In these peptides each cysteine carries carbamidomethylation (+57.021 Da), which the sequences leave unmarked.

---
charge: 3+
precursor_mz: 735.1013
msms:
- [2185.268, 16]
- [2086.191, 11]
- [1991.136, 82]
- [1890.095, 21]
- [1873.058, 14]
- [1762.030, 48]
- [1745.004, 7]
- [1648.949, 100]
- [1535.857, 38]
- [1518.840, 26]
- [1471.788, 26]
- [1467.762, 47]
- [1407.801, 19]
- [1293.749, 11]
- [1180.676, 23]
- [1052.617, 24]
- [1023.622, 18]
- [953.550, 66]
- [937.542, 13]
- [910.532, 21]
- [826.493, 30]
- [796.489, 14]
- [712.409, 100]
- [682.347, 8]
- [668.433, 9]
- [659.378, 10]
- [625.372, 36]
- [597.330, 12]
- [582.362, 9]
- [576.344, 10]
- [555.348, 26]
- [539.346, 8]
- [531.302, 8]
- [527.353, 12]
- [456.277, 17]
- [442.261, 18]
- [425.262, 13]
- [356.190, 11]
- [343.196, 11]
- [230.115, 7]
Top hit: LVTQIIQNLQVQISSIHIR
Assignment confidence: firm
Also possible: -
Modifications: none
Calculated mass: 2202.2848 Da
Matched intensity: 79%
Bond coverage: 13 of 18
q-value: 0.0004
Taxon: Mus musculus
Residues whose order the peaks leave open: L1-V2, Q12-I13, S15-I16, H17-R19
Peak assignments:
230.115,int(TQ)
343.196,int(TQI)
356.190,int(IQN)
425.262,y3
442.261,b4
456.277,int(TQII)
527.353,a5
555.348,b5
625.372,y5
668.433,b6
712.409,y6
796.489,b7
910.532,b8
953.550,y8
1023.622,b9
1052.617,y9
1180.676,y10
1293.749,y11
1407.801,y12
1518.840,y13-NH3
1535.857,y13
1648.949,y14
1745.004,y15-NH3
1762.030,y15
1873.058,y16-NH3
1890.095,y16
1991.136,y17

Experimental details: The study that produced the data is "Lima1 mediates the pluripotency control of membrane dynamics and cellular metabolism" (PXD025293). Origin (species): Mus musculus. The sample: treatment: proximity-dependent biotinylation of Lima1 interactors; extract: anti-biotin antibody enrichment of biotinylated peptides. Proteins were cut into peptides with trypsin. MS/MS acquired on timsTOF Pro. Peaks come from MaxQuant's processed lists, in which most multiply charged fragments are given as 1+.